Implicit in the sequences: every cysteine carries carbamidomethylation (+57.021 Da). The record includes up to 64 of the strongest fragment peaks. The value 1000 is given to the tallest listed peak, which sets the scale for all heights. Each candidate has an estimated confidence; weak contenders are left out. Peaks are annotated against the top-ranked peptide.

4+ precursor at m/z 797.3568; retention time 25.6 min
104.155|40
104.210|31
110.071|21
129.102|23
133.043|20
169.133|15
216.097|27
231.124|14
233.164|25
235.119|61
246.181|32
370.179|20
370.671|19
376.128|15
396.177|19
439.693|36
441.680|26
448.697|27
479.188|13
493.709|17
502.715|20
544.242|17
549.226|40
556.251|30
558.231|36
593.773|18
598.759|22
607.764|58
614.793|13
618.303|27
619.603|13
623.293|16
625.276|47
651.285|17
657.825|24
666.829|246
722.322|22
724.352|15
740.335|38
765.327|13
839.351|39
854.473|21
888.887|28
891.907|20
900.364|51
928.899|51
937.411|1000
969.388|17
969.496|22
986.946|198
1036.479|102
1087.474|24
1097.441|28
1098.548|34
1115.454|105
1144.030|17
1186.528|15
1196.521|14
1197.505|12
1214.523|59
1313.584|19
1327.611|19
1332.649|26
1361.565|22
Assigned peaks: y6 at 651.285, y7 at 765.327, y12 at 1361.565, y14²⁺ at 839.351, y15²⁺ at 888.887, y16²⁺ at 937.411, y16³⁺ at 625.276, y17²⁺ at 986.946, y18²⁺ at 1036.479, y20²⁺ at 1144.030, b2 at 235.119, b5 at 556.251, b7 at 740.335, b7²⁺ at 370.671, b8 at 900.364, b10 at 1115.454, b10²⁺ at 558.231, b11 at 1214.523, b11²⁺ at 607.764, b12 at 1313.584, y16-NH3²⁺ at 928.899, b7-H2O at 722.322, b8-H2O²⁺ at 441.680, b9-H2O at 969.388, b10-H2O at 1097.441, b10-H2O²⁺ at 549.226, b11-H2O at 1196.521, b11-NH3 at 1197.505, b11-H2O²⁺ at 598.759, a11 at 1186.528, int. SQ at 216.097, int. CSQ at 376.128, int. PVCRPN at 724.352, Imm-H at 110.071, Imm-C(cam) at 133.043
Proposed peptide: HPYTGPSCSQVVPVCRPNPCQNGATCSR - 90%
Modifications: only the fixed ones | Precursor error: -1.0 ppm | Explained intensity: 73% | Backbone bonds with an ion: 12 of 27 | Neutral mass: 3185.398 Da | Stretches of unproven order: H1-P2, Y3-G5, P6-S7, S9-Q10, C15-R16, P17-Q21, G23-R28

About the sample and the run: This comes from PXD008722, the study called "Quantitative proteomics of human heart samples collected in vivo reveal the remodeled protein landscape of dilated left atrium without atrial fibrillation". Derived from Homo sapiens. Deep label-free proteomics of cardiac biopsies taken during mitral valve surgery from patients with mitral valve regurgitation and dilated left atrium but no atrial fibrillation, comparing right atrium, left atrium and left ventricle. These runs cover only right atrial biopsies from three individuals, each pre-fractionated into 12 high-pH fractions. Sample details: material: right atrium biopsy; clinical group: mitral valve regurgitation; fraction: 8. Digest: trypsin. Acquisition details: instrument Q Exactive, fragmentation HCD.